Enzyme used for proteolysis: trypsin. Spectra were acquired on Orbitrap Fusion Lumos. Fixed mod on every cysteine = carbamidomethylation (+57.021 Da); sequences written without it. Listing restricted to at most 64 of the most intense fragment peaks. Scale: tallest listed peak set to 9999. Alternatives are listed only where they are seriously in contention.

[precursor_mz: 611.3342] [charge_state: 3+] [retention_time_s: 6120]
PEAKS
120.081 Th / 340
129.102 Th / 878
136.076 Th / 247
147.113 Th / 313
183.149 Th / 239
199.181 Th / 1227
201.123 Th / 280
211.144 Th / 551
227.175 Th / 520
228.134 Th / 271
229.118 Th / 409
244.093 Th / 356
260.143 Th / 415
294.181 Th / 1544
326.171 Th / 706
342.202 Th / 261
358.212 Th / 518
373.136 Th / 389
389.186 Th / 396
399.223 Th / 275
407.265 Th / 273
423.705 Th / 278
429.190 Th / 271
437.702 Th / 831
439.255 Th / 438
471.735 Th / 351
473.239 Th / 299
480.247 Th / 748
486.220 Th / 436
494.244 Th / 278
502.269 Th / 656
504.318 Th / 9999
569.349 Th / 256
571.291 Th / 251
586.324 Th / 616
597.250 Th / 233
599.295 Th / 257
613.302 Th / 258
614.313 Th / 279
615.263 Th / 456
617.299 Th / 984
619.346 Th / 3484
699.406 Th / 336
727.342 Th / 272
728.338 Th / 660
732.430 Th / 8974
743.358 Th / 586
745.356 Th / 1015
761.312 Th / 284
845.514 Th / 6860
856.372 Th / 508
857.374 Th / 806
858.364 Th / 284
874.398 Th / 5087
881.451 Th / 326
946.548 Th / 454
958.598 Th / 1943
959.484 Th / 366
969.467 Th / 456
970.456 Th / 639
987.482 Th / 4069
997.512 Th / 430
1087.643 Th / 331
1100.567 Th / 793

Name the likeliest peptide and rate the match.
MKELDQELIIDPLFK - 0.99

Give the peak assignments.
147.11 y1+ +K, 294.18 y2+ +F, 407.27 y3+ +L, 504.32 y4+ +P, 619.35 y5+ +D, 732.43 y6+ +I, 845.51 y7+ +I, 958.60 y8+ +L, 1087.64 y9+ +E, 260.14 b2+ +MK, 389.19 b3+ +E, 502.27 b4+ +L, 617.30 b5+ +D, 745.36 b6+ +Q, 874.40 b7+ +E, 437.70 b7++, 987.48 b8+ +L, 494.24 b8++, 1100.57 b9+ +I, 129.10 y1-H2O+, 727.34 b6-H2O+, 857.37 b7-NH3+, 429.19 b7-NH3++, 969.47 b8-H2O+, 970.46 b8-NH3+, 959.48 a8+, 183.15 internal PL-CO, 199.18 internal LI-CO, 201.12 internal LD-CO, 211.14 internal PL, 227.18 internal LI, 229.12 internal LD, 244.09 internal DQ, 326.17 internal IDP, 342.20 internal IID, 358.21 internal PLF, 373.14 internal DQE, 439.26 internal IIDP, 473.24 internal DPLF, 486.22 internal ELDQ, 120.08 immonium F

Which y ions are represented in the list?
y1, y2, y3, y4, y5, y6, y7, y8 and y9.

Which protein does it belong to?
Condensin complex subunit 2 (BRN1, P38170), residues 175 to 189.

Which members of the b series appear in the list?
b2, b3, b4, b5, b6, b7, b8 and b9.

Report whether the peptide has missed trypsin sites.
1 altogether: after K2.